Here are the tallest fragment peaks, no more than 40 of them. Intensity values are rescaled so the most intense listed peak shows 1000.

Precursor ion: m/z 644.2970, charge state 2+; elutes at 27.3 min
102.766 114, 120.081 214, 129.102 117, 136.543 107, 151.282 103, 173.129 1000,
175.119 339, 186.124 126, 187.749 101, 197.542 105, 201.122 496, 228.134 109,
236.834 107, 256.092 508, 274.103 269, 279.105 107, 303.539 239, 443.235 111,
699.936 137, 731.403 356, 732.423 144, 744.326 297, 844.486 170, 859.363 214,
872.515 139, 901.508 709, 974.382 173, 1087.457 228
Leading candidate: SILDDYEYNR
Probability: 0.99
Modifications: none; Monoisotopic mass: 1286.5779 Da; Mass error: +1.2 ppm; Cleavages seen: 5 of 9; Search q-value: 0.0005; Protein: PFU domain-containing protein (H312_00025, A0A059F5I1); Position in protein: 272-281; Neutral mass: 1286.579 Da
Ions assigned: 175.119 (y1); 744.326 (y5); 859.363 (y6); 974.382 (y7); 1087.457 (y8); 201.122 (b2); 173.129 (a2)

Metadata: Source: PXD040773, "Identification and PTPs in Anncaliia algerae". The sample was taken from Anncaliia algerae. Sample conditions: material: purified polar tubes from germinated spores; extract: sequential extract: 2.5% SDS, then 2.5% SDS with 100 mM DTT. Proteolytic enzyme: trypsin. Tandem mass spectra were obtained on Q Exactive HF by means of HCD fragmentation.